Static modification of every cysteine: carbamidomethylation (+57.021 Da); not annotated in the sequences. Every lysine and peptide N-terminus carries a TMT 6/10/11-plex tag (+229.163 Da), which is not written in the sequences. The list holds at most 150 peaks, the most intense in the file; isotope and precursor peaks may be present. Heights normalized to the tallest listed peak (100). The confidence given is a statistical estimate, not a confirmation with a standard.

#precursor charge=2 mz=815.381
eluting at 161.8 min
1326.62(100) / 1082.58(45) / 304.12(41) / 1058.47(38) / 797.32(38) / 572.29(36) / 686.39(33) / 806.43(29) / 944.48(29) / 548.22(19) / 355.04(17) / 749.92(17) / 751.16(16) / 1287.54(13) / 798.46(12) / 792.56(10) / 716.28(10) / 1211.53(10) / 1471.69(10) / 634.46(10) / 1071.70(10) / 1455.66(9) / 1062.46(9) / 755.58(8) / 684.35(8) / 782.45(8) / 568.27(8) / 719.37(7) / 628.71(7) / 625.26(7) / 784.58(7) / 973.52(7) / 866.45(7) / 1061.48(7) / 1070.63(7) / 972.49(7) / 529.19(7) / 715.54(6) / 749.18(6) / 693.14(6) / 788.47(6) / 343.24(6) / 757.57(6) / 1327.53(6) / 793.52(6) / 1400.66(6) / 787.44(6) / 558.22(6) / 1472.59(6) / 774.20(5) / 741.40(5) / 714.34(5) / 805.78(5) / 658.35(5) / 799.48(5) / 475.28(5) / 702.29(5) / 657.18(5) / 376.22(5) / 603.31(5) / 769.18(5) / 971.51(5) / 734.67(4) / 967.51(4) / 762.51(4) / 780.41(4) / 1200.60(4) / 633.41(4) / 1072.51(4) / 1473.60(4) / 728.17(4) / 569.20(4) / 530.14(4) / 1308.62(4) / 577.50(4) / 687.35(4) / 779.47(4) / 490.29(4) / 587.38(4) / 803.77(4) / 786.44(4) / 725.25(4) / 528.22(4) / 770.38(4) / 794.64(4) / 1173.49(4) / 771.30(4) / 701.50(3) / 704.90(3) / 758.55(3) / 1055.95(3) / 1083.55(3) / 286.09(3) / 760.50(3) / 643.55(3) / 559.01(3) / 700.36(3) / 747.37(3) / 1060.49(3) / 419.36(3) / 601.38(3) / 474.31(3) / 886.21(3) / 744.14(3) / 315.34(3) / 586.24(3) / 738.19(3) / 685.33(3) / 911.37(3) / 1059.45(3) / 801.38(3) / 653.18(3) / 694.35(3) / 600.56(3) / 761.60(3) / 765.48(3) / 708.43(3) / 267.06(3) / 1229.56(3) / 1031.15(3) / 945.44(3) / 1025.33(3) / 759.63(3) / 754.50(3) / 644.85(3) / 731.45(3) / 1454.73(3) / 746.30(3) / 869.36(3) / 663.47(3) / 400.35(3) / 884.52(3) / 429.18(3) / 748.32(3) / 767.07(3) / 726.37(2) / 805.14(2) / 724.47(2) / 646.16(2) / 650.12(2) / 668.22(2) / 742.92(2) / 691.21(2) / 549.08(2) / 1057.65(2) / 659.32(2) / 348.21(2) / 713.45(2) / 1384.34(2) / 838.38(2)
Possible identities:
#1 LGGDFFTDEDER [confident]
Modifications: only the fixed ones | Molecular formula: C68[13C]4H105N16[15N]O26 | Monoisotopic mass: 1628.7521 Da | Intensity explained: 37% | Cleavages seen: 11 of 11 | Protein match: cGMP-dependent 3',5'-cyclic phosphodiesterase (Pde2a, Q01062) | Location: 341-352 | Taxon: Rattus norvegicus | Precursor neutral mass: 1628.747 Da | Order not shown by the fragments: none
Annotated peaks: y2 at 304.12; a1 at 315.34; b1 at 343.24; b2 at 400.35; y4 at 548.22; y4 iso1 at 549.08; b4 at 572.29; b5 at 719.37; y6-H2O at 746.30; parent-H2O++ at 806.43; b6 at 866.45; y7 at 911.37; b7 at 967.51; y8 at 1058.47; y8 iso1 at 1059.45; b8 at 1082.58; b8 iso1 at 1083.55; y9 at 1173.49; b9 at 1211.53; y11 at 1287.54; b10-H2O at 1308.62; b10 at 1326.62; b10 iso1 at 1327.53; b11 at 1455.66

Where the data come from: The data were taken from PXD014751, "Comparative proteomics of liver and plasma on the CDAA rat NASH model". Organism of origin: Rattus norvegicus. Experimental condition: strain: Han Wistar (RjHan:WI); time: 12 weeks on diet; diet: CDAA and CSAA animals mixed in one TMT plex. Digestion enzyme: trypsin. Instrument: Orbitrap Fusion Lumos (fragmentation by CID). MS2 resolution: low (0.5 m/z tolerance).